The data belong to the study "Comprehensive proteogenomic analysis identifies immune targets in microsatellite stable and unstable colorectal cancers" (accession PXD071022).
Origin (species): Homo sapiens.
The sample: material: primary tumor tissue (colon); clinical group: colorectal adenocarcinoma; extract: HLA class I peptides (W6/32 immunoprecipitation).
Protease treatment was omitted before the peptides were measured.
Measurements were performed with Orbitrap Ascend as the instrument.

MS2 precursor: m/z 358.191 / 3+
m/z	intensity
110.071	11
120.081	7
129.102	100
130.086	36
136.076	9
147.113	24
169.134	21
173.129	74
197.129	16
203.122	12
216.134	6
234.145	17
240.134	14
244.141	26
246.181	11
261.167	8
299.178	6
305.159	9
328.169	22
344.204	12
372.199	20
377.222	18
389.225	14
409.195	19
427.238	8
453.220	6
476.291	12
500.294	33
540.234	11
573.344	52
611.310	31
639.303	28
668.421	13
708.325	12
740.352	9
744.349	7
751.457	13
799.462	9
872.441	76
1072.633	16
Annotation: 147.113 y1, 234.145 y2, 872.441 y7, 305.159 b5^2, 740.352 b6, 129.102 y1-H2O, 130.086 y1-NH3, 216.134 y2-H2O, 173.129 a2, 409.195 int. HRD, 540.234 int. HRDM, 110.071 H immonium
Suggested sequence: SIHRDMVSK
Probability correct: 99%
Chemical formula: C44H77N15O14S; Calculated mass: 1071.5495 Da; Backbone bonds with an ion: 5 of 8; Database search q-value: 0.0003; Species: Homo sapiens; Neutral mass: 1071.551 Da; Order not shown by the fragments: S1-I2, H3-D5
Looks chimeric with: RSQKPVMVK (3+, m/z 358.22): 244.141 b2, 246.181 y2, 372.199 b3, 377.222 y3, 476.291 y4, 500.294 b4, 573.344 y5